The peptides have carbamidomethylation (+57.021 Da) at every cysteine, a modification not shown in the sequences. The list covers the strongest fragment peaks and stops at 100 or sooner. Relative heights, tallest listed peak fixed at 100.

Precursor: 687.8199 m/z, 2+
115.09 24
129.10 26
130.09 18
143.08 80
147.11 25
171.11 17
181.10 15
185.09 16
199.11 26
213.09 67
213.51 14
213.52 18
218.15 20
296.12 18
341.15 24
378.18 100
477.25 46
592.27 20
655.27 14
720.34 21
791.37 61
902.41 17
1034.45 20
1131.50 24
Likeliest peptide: AATPDQAQDVCAK
Conf.: 0.99
Other contenders: none close
Calculated mass: 1373.6245 Da
Matched intensity: 93%
Backbone bonds with an ion: 10 of 12
Precursor neutral mass: 1373.625 Da
Order taken from the database: D5-Q6
Assignments: y1 (147.11), y2 (218.15), y3 (378.18), y4 (477.25), y5 (592.27), y6 (720.34), y7 (791.37), y9 (1034.45), y10 (1131.50), b2 (143.08), y1-H2O (129.10), y1-NH3 (130.09), y8-NH3 (902.41), a2 (115.09), int. TP-CO (171.11), int. TP-H2O (181.10), int. PD-CO (185.09), int. TP (199.11), int. PD (213.09), int. PDQ (341.15), int. PDQAQD (655.27)

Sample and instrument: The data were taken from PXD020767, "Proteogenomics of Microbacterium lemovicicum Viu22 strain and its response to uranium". Sample from Microbacterium sp. LEw-1055. Experimental condition: strain: Viu22. The digest was prepared with trypsin. Measured on Q Exactive HF.